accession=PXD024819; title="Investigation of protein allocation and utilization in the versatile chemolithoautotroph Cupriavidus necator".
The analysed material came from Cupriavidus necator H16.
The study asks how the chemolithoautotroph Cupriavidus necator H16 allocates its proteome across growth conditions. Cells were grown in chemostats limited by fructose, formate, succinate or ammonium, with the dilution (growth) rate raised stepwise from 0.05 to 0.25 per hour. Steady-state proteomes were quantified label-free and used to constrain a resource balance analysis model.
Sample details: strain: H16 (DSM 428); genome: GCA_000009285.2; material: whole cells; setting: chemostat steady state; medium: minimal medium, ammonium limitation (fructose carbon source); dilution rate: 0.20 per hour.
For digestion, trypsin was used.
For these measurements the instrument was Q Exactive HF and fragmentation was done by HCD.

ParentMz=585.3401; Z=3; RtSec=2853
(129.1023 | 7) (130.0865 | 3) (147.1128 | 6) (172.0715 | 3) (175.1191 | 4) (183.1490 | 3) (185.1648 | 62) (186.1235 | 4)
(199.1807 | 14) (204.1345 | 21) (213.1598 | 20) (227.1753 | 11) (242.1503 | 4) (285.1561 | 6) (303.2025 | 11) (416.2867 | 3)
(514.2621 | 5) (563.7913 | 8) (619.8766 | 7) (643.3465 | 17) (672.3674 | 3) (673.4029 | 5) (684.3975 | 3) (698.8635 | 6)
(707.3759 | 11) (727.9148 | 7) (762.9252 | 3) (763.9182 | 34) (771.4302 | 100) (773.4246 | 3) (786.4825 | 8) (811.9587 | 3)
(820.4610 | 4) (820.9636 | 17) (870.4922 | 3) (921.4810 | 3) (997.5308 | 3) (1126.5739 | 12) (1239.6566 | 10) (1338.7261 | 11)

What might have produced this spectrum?
* LVSSEVRLPVEELVGK [very strong]

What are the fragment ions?
y1 = 147.11; y2 = 204.13; y3 = 303.20; y4 = 416.29; y8 = 870.49; y11 2+ = 619.88; y12 2+ = 684.40; y13 2+ = 727.91; y15 2+ = 820.96; b2 = 213.16; b7 = 771.43; b12 = 1338.73; y1-H2O = 129.10; y1-NH3 = 130.09; y2-H2O = 186.12; y15-H2O 2+ = 811.96; a2 = 185.16

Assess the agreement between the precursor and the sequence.
With a calculated m/z of 585.3401, the error comes to 0.0 ppm.